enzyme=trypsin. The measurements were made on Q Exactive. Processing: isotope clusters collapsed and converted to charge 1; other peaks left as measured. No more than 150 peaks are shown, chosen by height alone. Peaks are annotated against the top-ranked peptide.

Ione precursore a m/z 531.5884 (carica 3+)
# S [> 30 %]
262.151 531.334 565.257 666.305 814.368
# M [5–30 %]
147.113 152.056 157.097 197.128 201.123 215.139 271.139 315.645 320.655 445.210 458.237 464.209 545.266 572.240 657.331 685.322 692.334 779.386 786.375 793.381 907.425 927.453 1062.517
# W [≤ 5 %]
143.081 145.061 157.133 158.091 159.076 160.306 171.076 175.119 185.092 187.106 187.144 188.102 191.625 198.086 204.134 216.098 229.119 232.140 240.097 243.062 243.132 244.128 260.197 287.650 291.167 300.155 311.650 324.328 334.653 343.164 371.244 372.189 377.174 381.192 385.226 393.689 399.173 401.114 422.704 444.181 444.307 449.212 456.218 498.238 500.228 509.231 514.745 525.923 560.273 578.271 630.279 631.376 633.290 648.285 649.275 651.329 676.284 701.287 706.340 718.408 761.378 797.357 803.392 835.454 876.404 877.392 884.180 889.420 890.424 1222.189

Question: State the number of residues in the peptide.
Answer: It contains 14 residues.

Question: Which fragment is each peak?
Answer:
a2: 145.06
y1-NH3: 158.09
y1: 175.12
int LT-CO: 187.14
int LT-H2O: 197.13
int LT: 215.14
int LE: 243.13
y2: 262.15
b6-NH3++: 334.65
b6++: 343.16
y3: 377.17
y7-H2O++: 381.19
b7-NH3++: 399.17
b4: 444.18
y4: 464.21
b9++: 514.75
y5: 565.26
b5: 572.24
y6-H2O: 648.29
y6-NH3: 649.28
a6: 657.33
y6: 666.31
b6: 685.32
y7-H2O: 761.38
y7: 779.39
a7: 786.38
b7: 814.37
y8-H2O: 890.42
b8: 927.45

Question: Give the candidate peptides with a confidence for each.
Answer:
  GDRDQLELTTSDSR, 99%

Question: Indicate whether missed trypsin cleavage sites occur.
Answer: After R3; 1 in total.

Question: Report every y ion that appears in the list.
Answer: y1, y2, y3, y4, y5, y6 and y7.

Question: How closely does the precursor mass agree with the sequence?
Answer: m/z (calc) = 531.5885; error = -0.3 ppm.

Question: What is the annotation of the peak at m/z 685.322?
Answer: The peak at m/z 685.322 is the ion b6, which here means the first 6 residues (GDRDQL), charge 1+.